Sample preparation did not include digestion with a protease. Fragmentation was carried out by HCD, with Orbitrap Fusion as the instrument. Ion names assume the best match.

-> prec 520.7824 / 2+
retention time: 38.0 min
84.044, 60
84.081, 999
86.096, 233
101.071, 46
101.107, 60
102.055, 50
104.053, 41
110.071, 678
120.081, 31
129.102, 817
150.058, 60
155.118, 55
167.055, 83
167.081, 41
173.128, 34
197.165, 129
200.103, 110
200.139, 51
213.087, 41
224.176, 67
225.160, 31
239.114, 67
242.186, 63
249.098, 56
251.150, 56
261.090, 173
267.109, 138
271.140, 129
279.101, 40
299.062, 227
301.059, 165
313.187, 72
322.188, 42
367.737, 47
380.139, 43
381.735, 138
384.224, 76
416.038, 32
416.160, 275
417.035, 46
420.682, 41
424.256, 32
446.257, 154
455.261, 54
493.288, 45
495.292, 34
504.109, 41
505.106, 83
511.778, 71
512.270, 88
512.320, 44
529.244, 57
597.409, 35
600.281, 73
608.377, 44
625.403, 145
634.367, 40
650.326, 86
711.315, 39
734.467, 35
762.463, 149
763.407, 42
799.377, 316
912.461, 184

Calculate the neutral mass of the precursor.
Neutral mass = 2 × (m/z − 1.00728) = 1039.550 Da.

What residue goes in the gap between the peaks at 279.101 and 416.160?
Delta = 137.059; match: histidine (H) (residue mass 137.059).

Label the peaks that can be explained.
m/z 150.058: y1
m/z 279.101: y2
m/z 416.160: y3
m/z 529.244: y4
m/z 600.281: y5
m/z 799.377: y7
m/z 912.461: y8
m/z 242.186: b2
m/z 512.320: b5
m/z 625.403: b6
m/z 762.463: b7
m/z 381.735: b7++
m/z 446.257: b8++
m/z 261.090: y2-H2O
m/z 711.315: y6-NH3
m/z 224.176: b2-H2O
m/z 225.160: b2-NH3
m/z 424.256: b4-NH3
m/z 495.292: b5-NH3
m/z 608.377: b6-NH3
m/z 101.107: a1
m/z 597.409: a6
m/z 734.467: a7
m/z 511.778: p-H2O++
m/z 512.270: p-NH3++
m/z 200.103: AQ internal
m/z 239.114: HE-CO internal
m/z 249.098: HE-H2O internal
m/z 251.150: LH internal
m/z 267.109: HE internal
m/z 271.140: AQA internal
m/z 313.187: LAQ internal
m/z 322.188: ALH internal
m/z 384.224: LAQA internal
m/z 84.044: Imm-E-H2O
m/z 84.081: Imm-K-NH3
m/z 86.096: Imm-L/I
m/z 101.071: Imm-Q
m/z 102.055: Imm-E
m/z 104.053: Imm-M
m/z 110.071: Imm-H

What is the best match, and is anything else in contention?
KLAQALHEM
How sure: 0.99

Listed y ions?
y1, y2, y3, y4, y5, y7 and y8.

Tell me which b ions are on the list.
b2, b5, b6, b7 and b8.

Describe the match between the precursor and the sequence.
The theoretical value, m/z 520.7815, yields a relative error of +1.7 ppm.